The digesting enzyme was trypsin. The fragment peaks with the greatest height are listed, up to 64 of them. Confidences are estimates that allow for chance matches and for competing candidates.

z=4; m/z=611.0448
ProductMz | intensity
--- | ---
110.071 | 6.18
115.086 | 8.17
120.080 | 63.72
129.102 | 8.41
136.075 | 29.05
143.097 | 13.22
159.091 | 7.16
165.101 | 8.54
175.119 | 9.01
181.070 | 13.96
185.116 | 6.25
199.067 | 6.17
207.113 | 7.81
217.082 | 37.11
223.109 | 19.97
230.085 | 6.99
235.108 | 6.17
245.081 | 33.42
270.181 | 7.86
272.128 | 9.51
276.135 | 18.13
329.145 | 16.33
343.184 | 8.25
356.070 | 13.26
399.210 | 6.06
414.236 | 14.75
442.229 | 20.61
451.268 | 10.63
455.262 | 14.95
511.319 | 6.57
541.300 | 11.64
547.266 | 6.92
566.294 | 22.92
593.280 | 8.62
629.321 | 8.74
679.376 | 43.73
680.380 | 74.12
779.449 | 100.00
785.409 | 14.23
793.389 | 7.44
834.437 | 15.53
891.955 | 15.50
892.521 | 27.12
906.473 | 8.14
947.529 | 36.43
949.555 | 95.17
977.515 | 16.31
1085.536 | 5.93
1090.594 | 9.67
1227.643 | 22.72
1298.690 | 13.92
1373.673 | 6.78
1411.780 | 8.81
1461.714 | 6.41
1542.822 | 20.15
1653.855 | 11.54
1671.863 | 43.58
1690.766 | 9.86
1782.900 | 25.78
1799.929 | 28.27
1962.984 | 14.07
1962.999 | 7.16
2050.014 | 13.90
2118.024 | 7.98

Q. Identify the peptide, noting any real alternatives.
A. {"DEFSYQEMIAHLALNSHPNPK": "very strong"}

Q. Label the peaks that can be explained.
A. y4 455.26 | y7 793.39 | y8 906.47 | y9 977.52 | y10 1090.59 | y11 1227.64 | y12 1298.69 | y13 1411.78 | y14 1542.82 | y15 1671.86 | y16 1799.93 | y17 1962.98 | y18 2050.01 | b2 245.08 | y1-18 129.10 | y15-18 1653.86 | y16-17 1782.90 | y16-17^2 891.96 | a2 217.08 | Imm-H 110.07 | Imm-F 120.08 | Imm-Y 136.08
Probably mixed in: GDVGLVIDYIR, 2+, precursor 610.34. Ions: y1 175.12 | b4 329.15 | b5 442.23 | y3 451.27 | b6 541.30 | y4 566.29 | y5 679.38